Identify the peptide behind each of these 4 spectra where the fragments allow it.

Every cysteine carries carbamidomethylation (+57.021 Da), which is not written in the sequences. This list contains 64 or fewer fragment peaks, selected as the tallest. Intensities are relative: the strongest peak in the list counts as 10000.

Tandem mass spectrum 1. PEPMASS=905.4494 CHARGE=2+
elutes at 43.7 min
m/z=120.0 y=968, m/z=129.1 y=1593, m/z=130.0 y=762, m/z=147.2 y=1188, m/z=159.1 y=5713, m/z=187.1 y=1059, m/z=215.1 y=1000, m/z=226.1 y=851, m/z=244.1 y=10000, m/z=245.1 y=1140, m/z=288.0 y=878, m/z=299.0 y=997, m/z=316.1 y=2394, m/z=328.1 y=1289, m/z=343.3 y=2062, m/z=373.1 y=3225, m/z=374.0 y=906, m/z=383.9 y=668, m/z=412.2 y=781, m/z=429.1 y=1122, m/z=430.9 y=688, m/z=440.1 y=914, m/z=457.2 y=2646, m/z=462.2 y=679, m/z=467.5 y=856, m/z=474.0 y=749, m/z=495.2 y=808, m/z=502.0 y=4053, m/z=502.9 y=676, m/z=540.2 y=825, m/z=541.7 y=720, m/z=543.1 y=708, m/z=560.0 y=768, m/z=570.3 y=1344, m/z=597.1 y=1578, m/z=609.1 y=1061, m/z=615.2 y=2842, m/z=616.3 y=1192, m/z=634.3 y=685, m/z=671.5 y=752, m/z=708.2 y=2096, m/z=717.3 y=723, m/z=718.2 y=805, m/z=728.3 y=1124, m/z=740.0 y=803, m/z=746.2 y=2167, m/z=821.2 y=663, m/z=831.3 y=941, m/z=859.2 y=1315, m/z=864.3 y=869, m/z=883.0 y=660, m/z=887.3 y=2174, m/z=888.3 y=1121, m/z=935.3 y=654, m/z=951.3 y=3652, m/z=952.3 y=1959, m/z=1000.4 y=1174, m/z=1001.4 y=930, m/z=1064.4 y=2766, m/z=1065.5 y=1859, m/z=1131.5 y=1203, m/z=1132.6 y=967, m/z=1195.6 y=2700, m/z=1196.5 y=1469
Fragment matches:
* 120.0 = immonium F
* 129.1 = y(1)-H2O
* 147.2 = y(1)
* 159.1 = immonium W
* 187.1 = b(2)
* 226.1 = y(2)-H2O
* 244.1 = y(2)
* 343.3 = y(3)
* 373.1 = b(3)
* 374.0 = b(3) M+1
* 440.1 = y(4)-NH3
* 457.2 = y(4)
* 474.0 = a(4)
* 502.0 = b(4)
* 502.9 = b(4) M+1
* 570.3 = y(5)
* 597.1 = b(5)-H2O
* 615.2 = b(5)
* 616.3 = b(5) M+1
* 717.3 = y(6)
* 718.2 = a(6)
* 728.3 = b(6)-H2O
* 746.2 = b(6)
* 859.2 = b(7)
* 864.3 = y(7)
* 951.3 = y(8)
* 952.3 = y(8) M+1
* 1064.4 = y(9)
* 1065.5 = y(9) M+1
* 1195.6 = y(10)
* 1196.5 = y(10) M+1
Peptide call: DAWELMLSM[+15.9949]FLNVPK
Reliability: 0.99
Modified residues: oxidation on M9 | Precursor error: +0.1 ppm | Share of listed intensity explained: 66% | Bond coverage: 13 of 14 | Source protein: Integrator complex subunit 8 (IntS8, A1ZAK1)

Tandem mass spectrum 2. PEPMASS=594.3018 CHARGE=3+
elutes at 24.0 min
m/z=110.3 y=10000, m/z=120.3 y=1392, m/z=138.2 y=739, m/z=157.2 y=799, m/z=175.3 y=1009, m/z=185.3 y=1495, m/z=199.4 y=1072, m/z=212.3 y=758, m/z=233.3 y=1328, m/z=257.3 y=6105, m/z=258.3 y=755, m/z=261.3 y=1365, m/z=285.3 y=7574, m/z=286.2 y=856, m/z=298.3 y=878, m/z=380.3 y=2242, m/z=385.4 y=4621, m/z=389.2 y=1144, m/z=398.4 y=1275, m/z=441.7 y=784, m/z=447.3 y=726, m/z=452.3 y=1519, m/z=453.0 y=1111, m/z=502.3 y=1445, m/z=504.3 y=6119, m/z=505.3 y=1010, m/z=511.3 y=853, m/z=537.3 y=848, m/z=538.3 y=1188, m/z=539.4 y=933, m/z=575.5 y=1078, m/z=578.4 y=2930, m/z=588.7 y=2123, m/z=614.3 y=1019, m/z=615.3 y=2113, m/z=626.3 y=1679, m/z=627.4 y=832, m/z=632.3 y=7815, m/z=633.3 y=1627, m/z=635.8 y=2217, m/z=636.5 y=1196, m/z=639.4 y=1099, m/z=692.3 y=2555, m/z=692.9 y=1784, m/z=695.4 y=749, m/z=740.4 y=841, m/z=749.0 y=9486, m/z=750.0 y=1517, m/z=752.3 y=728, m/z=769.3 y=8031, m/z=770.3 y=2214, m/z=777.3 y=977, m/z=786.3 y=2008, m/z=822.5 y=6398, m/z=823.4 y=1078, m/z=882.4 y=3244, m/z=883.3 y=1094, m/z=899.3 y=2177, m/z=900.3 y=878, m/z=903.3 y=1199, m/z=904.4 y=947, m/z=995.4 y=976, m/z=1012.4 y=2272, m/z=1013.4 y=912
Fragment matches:
* 110.3 = immonium H
* 157.2 = y(1)-H2O
* 257.3 = y(7)+++ or a(2)
* 285.3 = b(2)
* 385.4 = y(7)++
* 398.4 = b(3)
* 447.3 = y(4)
* 504.3 = y(5)
* 505.3 = y(5) M+1
* 511.3 = b(4)
* 575.5 = b(9)++
* 578.4 = y(10)++
* 614.3 = y(6)-H2O
* 615.3 = y(6)-NH3
* 626.3 = b(5)
* 627.4 = b(5) M+1
* 632.3 = y(6)
* 633.3 = y(6) M+1
* 635.8 = y(11)++
* 639.4 = b(10)++
* 692.3 = y(12)++
* 749.0 = y(13)++
* 752.3 = y(7)-NH3
* 769.3 = y(7)
* 770.3 = y(7) M+1
* 786.3 = b(6)
* 822.5 = y(14)++
* 882.4 = y(8)
* 883.3 = y(8) M+1
* 899.3 = b(7)
* 900.3 = b(7) M+1
* 995.4 = y(9)
* 1012.4 = b(8)
* 1013.4 = b(8) M+1
Peptide call: HFLIDCLLHQGGQSR
Reliability: 0.99
Modified residues: only the fixed ones | Precursor error: -0.2 ppm | Share of listed intensity explained: 75% | Bond coverage: 11 of 14 | Source protein: Integrator complex subunit 8 (IntS8, A1ZAK1)

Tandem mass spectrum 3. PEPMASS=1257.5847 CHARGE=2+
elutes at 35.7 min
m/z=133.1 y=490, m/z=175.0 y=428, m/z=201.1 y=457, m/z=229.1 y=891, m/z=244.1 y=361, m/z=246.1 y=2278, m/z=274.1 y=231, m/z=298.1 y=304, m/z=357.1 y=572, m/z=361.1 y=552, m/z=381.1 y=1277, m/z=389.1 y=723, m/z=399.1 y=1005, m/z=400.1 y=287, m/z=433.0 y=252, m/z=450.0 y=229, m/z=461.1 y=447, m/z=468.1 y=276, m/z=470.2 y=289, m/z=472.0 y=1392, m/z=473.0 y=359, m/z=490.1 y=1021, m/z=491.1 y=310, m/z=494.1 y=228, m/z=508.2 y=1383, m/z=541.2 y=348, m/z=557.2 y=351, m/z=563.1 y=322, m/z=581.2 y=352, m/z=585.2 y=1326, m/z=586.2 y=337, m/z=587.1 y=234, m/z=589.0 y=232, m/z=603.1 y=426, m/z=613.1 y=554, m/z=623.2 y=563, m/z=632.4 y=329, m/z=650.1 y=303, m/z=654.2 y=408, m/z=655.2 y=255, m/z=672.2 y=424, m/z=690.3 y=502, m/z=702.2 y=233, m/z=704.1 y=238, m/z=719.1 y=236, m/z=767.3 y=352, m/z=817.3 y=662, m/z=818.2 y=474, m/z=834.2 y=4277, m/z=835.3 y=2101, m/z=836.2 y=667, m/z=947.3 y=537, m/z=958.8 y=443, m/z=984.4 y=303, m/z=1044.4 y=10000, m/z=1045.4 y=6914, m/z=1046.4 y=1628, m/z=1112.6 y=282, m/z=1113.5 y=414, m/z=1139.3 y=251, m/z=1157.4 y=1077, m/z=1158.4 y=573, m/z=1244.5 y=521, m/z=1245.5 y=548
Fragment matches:
* 175.0 = y(1)
* 201.1 = a(2)
* 229.1 = b(2)
* 246.1 = y(2)
* 389.1 = b(3)
* 472.0 = b(4)-H2O
* 490.1 = b(4)
* 508.2 = y(4)
* 585.2 = b(5)-H2O
* 586.2 = b(5)-H2O M+1
* 603.1 = b(5)
* 623.2 = y(5)
* 672.2 = b(6)-H2O
* 690.3 = b(6)
* 817.3 = y(7)-NH3
* 834.2 = y(7)
* 947.3 = y(8)
* 1044.4 = y(9)
* 1045.4 = y(9) M+1
* 1139.3 = b(10)-H2O
* 1157.4 = b(10) or y(10)
* 1244.5 = y(11)
Peptide call: DLCTISYGCSLSIPLPNDFDAR
Reliability: 0.99
Modified residues: only the fixed ones | Precursor error: -0.7 ppm | Share of listed intensity explained: 65% | Bond coverage: 13 of 21 | Source protein: Integrator complex subunit 8 (IntS8, A1ZAK1)

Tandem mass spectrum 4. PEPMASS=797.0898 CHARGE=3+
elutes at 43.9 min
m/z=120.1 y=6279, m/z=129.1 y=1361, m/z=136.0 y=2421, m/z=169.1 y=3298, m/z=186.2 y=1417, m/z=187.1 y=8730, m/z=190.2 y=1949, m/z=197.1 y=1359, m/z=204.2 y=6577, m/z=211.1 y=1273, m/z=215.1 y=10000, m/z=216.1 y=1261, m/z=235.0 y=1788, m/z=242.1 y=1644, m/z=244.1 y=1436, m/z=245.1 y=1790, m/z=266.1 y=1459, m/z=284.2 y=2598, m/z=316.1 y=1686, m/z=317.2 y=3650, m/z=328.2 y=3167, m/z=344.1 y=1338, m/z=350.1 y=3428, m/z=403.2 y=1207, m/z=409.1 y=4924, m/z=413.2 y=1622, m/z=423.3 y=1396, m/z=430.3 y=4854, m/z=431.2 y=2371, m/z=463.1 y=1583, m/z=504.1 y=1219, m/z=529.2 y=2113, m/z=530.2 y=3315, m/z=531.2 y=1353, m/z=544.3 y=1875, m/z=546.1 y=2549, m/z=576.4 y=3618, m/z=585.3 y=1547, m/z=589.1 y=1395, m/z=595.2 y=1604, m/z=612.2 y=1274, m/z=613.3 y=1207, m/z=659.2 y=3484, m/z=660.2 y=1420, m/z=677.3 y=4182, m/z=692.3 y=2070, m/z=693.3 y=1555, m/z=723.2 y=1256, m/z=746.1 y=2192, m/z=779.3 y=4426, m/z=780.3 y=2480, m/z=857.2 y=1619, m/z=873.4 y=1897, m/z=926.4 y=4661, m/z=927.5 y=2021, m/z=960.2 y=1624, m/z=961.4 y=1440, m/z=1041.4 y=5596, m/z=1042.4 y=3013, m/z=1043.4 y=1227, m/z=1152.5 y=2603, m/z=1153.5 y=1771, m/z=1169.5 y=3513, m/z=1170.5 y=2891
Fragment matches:
* 120.1 = immonium F
* 129.1 = y(1)-H2O
* 136.0 = immonium Y
* 187.1 = a(2)
* 197.1 = b(2)-H2O
* 204.2 = y(2)
* 215.1 = b(2)
* 317.2 = y(3)
* 328.2 = b(3)
* 413.2 = y(4)-NH3
* 430.3 = y(4)
* 529.2 = y(5)
* 530.2 = b(5)
* 531.2 = b(5) M+1
* 585.3 = y(10)++
* 659.2 = b(6)-H2O
* 660.2 = b(6)-H2O M+1
* 677.3 = b(6)
* 692.3 = y(6)
* 723.2 = b(13)-H2O++
* 779.3 = y(7)
* 780.3 = y(7) M+1
* 857.2 = y(15)++
* 873.4 = b(8)
* 926.4 = y(8)
* 927.5 = y(8) M+1
* 960.2 = b(9)
* 1041.4 = y(9)
* 1042.4 = y(9) M+1
* 1169.5 = y(10)
* 1170.5 = y(10) M+1
Peptide call: TLIMAM[+15.9949]PVSFLQDFSYVLLGK
Reliability: 0.65
Could also be: TLIM[+15.9949]AMPVSFLQDFSYVLLGK - 0.35
Source protein: Integrator complex subunit 8 (IntS8, A1ZAK1)

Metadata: The study's record names Drosophila melanogaster and Homo sapiens. The enzyme used for digestion was trypsin. Measured on Orbitrap Fusion. The fragment scans are low resolution (about ±0.5 m/z).